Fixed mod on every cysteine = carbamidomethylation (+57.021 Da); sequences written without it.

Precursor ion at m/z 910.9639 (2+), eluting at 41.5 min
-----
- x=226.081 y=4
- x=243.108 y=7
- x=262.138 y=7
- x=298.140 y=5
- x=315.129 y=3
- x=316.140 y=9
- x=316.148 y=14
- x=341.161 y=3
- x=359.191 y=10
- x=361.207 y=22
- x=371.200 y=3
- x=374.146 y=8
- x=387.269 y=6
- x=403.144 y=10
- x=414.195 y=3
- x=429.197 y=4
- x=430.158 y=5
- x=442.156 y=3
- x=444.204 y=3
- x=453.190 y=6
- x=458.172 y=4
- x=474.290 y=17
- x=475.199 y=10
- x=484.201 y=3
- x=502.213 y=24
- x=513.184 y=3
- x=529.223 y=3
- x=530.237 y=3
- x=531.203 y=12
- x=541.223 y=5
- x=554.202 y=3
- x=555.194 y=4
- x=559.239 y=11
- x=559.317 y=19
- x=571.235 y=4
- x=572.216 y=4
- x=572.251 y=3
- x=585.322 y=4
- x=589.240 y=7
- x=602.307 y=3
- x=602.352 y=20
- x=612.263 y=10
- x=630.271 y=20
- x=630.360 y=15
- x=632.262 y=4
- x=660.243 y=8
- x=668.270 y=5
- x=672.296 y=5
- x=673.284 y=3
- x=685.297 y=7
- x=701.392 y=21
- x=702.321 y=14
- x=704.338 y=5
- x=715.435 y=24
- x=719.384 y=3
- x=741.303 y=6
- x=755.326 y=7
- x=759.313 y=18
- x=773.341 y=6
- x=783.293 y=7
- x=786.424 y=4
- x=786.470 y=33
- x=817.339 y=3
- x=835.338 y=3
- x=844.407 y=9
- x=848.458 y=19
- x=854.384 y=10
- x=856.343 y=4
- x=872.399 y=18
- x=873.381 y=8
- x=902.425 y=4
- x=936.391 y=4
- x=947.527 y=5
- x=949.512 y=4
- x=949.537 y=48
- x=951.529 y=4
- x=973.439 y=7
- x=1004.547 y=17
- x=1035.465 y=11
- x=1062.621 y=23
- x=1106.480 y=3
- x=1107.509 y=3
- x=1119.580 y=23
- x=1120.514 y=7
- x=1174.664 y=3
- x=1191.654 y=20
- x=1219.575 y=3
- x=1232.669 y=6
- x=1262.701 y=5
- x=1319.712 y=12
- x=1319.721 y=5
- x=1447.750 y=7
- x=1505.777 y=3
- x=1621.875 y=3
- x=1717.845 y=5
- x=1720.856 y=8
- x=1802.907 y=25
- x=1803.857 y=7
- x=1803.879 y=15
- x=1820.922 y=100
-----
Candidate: VTDADGAELYALQIVDK
Confidence in the match: firm, 99%
PTMs: none
Elemental formula: C80H129N19O29
Calculated mass: 1819.9204 Da
Precursor mass error: -3.9 ppm
Explained intensity: 52%
From protein: Uncharacterized protein (CCNA_03773, A0A0H3CFW6)
Position in protein: 209-225
Protein's organism: Caulobacter vibrioides
Ions assigned:
mz,ion
262.138,y2
361.207,y3
474.290,y4
602.352,y5
715.435,y6
786.470,y7
949.537,y8
1062.621,y9
1191.654,y10
1262.701,y11
1319.721,y12
1505.777,y14
316.148,b3
502.213,b5
559.239,b6
630.271,b7
759.313,b8
872.399,b9
1035.465,b10
1106.480,b11
1219.575,b12
585.322,y5-NH3
298.140,b3-H2O
484.201,b5-H2O
541.223,b6-H2O
612.263,b7-H2O
741.303,b8-H2O
854.384,b9-H2O
844.407,a9
1820.922,prec
315.129,internal-ADGA
403.144,internal-TDAD

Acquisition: Taxonomy: Caulobacter vibrioides NA1000. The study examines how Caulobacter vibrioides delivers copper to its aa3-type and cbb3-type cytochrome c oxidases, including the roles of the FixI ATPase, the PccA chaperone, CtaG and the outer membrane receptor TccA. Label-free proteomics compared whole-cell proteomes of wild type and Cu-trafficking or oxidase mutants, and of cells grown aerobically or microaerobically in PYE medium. Conditions of this sample: strain: NA1000; material: whole cells. Protein digestion was performed with trypsin. MS instrument: timsTOF Pro.